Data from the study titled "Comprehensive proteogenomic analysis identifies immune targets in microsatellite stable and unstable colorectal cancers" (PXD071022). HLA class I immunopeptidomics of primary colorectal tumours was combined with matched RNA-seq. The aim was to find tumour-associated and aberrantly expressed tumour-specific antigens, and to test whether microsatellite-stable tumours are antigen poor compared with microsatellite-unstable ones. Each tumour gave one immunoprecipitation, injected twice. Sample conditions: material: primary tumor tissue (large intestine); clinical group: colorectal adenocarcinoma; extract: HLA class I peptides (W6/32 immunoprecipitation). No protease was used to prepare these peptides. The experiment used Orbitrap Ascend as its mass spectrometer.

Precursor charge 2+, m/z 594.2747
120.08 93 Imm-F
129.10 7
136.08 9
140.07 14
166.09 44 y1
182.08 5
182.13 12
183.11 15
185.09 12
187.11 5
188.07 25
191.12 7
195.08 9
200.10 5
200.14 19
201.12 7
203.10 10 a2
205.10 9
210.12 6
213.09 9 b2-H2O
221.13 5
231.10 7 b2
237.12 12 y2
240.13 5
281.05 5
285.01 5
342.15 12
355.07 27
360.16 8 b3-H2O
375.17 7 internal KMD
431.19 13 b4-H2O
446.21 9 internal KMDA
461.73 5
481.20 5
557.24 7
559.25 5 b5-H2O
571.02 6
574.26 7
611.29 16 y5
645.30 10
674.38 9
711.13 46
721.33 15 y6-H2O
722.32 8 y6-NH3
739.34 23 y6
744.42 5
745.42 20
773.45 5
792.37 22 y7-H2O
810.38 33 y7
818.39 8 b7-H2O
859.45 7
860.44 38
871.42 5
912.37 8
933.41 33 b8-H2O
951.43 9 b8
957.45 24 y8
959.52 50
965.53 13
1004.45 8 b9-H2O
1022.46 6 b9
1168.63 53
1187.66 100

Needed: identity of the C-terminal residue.
It is phenylalanine (F).

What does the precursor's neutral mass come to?
With 1.00728 as the proton mass, (m/z − 1.00728) × 2 = 1186.535 Da.

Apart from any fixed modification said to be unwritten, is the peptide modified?
None to report.

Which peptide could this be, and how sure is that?
1. ETFAQKMDAF, 0.99

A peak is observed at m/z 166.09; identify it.
The ion y1 accounts for m/z 166.09: the last residue (F), charge 1+.

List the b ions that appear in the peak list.
b2, b8 and b9.